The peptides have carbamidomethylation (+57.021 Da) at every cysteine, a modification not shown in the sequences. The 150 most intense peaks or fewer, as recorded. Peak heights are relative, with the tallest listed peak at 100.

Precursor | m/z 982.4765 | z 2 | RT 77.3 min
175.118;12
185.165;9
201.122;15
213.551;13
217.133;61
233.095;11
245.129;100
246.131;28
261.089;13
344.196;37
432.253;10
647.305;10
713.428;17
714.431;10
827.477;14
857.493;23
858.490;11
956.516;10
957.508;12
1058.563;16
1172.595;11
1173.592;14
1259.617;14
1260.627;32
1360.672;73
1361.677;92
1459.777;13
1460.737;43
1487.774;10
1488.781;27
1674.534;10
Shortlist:
#1 MEPFVTSDTENPALSGLR [99%]
Formula: C84H134N22O30S; Calculated mass: 1962.9357 Da; Bond coverage: 9 of 17; Order taken from the database: M1-E2, P3-V5, D8-T9, P12-L14, S15-L17
Peaks accounted for: {"175.118": "y1", "233.095": "a2", "261.089": "b2", "344.196": "int(PFV)", "432.253": "y4", "647.305": "int(PFVTSD)", "713.428": "y7", "714.431": "y7 13C", "827.477": "y8", "956.516": "y9", "1172.595": "y11", "1173.592": "y11 13C", "1259.617": "y12", "1360.672": "y13", "1361.677": "y13 13C"}

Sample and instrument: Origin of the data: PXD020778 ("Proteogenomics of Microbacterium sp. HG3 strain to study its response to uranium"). The sample is from Microbacterium sp. Sample conditions: strain: HG3. enzyme=trypsin. Acquisition was done on Q Exactive HF.